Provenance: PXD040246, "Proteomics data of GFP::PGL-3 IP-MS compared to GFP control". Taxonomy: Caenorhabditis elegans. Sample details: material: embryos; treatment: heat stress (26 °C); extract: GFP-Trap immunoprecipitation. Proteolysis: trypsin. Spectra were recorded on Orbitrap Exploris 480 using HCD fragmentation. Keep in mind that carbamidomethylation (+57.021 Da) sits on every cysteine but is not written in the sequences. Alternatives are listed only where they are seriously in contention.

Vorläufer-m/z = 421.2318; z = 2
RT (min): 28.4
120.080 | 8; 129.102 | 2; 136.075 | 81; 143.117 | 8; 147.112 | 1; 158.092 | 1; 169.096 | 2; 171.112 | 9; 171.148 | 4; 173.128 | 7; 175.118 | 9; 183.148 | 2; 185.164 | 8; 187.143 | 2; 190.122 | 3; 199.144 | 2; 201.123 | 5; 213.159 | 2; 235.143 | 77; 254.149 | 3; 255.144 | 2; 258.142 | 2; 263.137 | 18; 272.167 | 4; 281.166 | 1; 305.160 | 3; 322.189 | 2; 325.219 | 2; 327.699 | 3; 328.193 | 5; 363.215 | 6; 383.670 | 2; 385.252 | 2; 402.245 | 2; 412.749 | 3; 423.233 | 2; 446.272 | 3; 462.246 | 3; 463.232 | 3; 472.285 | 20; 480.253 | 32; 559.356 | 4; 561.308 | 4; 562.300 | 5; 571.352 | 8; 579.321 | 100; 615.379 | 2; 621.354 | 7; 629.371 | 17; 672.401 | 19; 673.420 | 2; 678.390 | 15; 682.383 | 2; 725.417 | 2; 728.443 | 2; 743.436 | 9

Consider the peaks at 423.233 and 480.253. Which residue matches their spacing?
A residue mass of 57.021, that of glycine (G), matches the observed gap of 57.020.

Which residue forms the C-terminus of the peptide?
Residue: arginine (R).

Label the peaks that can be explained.
y1 +R = 175.118 | y2 +F = 322.189 | y3 +T = 423.233 | y4 +G = 480.253 | y5 +V = 579.321 | y6 +V = 678.390 | b2 +YV = 263.137 | y1-NH3 = 158.092 | y2-NH3 = 305.160 | y4-H2O = 462.246 | y4-NH3 = 463.232 | y5-H2O = 561.308 | y5-NH3 = 562.300 | a2 = 235.143 | int. VV-CO = 171.148 | int. VV = 199.144 | int. VGT = 258.142 | Imm-F = 120.080 | Imm-Y = 136.075

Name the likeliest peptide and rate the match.
YVVGTFR [confident]

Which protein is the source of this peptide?
Replication protein A C-terminal domain-containing protein (rpa-2, Q95Y97), residues 59 to 65.

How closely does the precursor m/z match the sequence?
Calculated m/z 421.2320 implies an error of -0.4 ppm.

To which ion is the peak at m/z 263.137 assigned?
Assignment for m/z 263.137: b2, i.e. the first 2 residues (YV), charge 1+.

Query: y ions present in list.
y1, y2, y3, y4, y5 and y6.